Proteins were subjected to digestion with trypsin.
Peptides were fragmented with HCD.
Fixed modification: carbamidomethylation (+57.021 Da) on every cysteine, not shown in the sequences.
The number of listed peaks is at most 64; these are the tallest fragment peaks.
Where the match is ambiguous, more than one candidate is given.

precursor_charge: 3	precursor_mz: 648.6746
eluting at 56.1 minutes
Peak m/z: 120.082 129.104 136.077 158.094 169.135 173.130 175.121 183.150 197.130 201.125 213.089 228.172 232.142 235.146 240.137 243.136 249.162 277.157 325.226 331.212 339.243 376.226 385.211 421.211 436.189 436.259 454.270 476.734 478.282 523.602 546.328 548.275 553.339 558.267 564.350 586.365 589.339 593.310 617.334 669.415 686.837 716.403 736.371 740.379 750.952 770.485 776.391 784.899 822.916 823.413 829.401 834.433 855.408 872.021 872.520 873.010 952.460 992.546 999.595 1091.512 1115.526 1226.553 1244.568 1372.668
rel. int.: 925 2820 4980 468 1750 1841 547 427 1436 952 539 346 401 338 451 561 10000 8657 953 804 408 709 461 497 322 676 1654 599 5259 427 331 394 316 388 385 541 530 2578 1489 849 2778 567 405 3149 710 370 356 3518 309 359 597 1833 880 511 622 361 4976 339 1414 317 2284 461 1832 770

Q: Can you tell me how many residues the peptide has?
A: The peptide is 16 residues long.

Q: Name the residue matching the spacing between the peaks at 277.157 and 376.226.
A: The residue matching the gap of 99.069 is valine (V), residue mass 99.068.

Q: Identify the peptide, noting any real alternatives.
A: LYVPVKEYPDFN[Deamidated]FVGR (prob. 0.99)

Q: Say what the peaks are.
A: 120.082: imm(F), 136.077: imm(Y), 158.094: y1-NH3, 169.135: internal VP-CO, 175.121: y1, 197.130: internal VP, 213.089: internal PD, 228.172: internal VK, 232.142: y2, 249.162: a2, 277.157: b2, 325.226: internal PVK, 331.212: y3, 376.226: b3, 421.211: internal KEY, 454.270: internal PVKE, 476.734: y8++, 478.282: y4, 523.602: y13+++, 558.267: y9++, 593.310: y5, 617.334: internal PVKEY, 686.837: y11++, 736.371: y12++, 740.379: y6, 776.391: y13-NH3++, 784.899: y13++, 834.433: y14++, 855.408: y7, 952.460: y8, 992.546: b8, 1115.526: y9, 1226.553: y10-H2O, 1244.568: y10, 1372.668: y11